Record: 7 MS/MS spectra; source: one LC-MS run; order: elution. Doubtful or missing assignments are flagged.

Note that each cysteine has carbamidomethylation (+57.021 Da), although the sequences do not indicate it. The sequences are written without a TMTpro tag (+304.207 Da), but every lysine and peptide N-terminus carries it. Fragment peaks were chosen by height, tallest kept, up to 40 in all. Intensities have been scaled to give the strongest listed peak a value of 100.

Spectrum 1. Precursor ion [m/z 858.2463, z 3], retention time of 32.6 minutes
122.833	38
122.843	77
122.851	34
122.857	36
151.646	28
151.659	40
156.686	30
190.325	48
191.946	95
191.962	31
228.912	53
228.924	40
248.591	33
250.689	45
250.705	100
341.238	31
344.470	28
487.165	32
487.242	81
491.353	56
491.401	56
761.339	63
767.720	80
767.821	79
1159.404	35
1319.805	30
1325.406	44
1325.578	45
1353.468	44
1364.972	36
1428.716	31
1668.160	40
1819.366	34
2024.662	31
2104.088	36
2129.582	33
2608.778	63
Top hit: no confident match

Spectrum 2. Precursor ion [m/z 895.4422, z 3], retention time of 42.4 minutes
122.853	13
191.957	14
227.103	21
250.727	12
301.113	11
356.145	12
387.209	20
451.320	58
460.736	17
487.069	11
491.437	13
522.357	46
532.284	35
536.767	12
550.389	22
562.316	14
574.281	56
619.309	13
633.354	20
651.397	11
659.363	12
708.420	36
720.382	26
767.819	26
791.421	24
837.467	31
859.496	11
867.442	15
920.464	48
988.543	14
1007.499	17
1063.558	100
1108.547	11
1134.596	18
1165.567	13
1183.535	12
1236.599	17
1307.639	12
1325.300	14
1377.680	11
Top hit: AGEASAESTGAADGAAPEEGEAK - 0.99
Annotation:
ion	m/z
y7	1063.558
y1	451.320
b7	920.464
y2	522.357
y4	708.420
y7++	532.284
y5	837.467
b5	720.382
b6	791.421
PE internal	227.103
b4	633.354
y8	1134.596
b8	1007.499
b11	1236.599
b3	562.316
b10	1165.567
b12	1307.639
PEE internal	356.145
y3	651.397
b9	1108.547
y11	1377.680

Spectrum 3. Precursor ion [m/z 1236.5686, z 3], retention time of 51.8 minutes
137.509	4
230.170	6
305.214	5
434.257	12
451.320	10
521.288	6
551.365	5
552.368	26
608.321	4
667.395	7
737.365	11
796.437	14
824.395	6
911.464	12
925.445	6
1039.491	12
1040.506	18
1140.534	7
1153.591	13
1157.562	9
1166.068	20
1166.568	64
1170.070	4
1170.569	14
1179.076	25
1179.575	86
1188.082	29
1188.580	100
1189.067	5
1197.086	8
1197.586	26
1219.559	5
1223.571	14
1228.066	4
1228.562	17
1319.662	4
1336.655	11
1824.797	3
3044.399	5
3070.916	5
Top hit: ENPM(ox)ANYT(ph)TIPTEVMDHTIS(ph)PFMRK - 0.15; or ENPM(ox)ANYTTIPTEVMDHT(ph)IS(ph)PFMRK - 0.10; or ENPM(ox)ANYTTIPT(ph)EVMDHTIS(ph)PFMRK - 0.10; or ENPM(ox)ANYTT(ph)IPTEVMDHTIS(ph)PFMRK - 0.05
The fragments leave the site open.
Annotation, taking the likeliest candidate:
ion	m/z
b8-H3PO4	1223.571
b1	434.257
y1	451.320
b7	1140.534
intact tag	305.214

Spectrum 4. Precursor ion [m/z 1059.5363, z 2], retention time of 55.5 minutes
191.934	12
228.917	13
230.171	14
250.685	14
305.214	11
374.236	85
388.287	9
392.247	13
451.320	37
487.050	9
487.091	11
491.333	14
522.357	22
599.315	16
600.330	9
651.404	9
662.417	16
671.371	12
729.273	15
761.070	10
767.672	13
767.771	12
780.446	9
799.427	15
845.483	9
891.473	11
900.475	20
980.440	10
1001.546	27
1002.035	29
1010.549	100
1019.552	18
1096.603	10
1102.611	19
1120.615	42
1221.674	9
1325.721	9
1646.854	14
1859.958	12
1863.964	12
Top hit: SNPM(ox)RITDS(ph)HGAK - 0.50; or S(ph)NPM(ox)RITDSHGAK - 0.20
The fragments leave the site open.
Annotation, taking the likeliest candidate:
ion	m/z
p-H3PO4++	1010.549
b7	1120.615
y1	451.320
b6-H2O	1001.546
y2	522.357
b1	392.247
intact tag	305.214

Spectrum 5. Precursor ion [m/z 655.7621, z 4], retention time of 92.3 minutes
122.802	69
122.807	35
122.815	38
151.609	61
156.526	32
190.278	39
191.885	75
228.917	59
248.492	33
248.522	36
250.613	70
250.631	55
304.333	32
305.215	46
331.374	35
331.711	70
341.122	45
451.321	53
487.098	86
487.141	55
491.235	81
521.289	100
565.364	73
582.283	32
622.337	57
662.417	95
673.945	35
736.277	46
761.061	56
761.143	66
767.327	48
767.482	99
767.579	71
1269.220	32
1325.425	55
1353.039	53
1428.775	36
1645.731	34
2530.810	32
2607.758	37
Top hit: unassigned

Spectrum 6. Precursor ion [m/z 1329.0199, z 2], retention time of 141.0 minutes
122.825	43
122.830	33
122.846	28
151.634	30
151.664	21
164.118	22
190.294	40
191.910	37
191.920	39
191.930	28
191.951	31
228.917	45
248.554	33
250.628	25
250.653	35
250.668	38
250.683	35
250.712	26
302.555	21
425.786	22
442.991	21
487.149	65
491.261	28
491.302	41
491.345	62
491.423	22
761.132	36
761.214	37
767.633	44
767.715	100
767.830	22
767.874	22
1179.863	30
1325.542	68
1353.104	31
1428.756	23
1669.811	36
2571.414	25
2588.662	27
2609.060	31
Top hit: unknown

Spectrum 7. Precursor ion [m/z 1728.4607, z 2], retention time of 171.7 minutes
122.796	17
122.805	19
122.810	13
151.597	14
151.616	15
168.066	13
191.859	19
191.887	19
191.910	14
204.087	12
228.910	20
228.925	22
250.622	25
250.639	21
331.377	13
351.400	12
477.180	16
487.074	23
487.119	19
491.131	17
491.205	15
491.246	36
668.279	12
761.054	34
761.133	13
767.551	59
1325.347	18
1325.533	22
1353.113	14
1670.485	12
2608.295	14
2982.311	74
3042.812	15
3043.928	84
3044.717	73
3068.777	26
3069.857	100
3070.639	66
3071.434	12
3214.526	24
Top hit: unidentified

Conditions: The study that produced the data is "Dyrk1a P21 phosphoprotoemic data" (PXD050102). The analysed material came from Mus musculus. The study characterises knock-in mice carrying a human autism-linked Dyrk1a frameshift mutation (I48K) and tests whether early chronic lithium treatment rescues their phenotypes. Whole-brain phospho-proteomes were compared between wild-type and mutant mice, vehicle- or lithium-treated, at postnatal day 21. Only two fraction runs are deposited, so each run likely holds several conditions. The protease used was trypsin. Acquired on Orbitrap Fusion with HCD.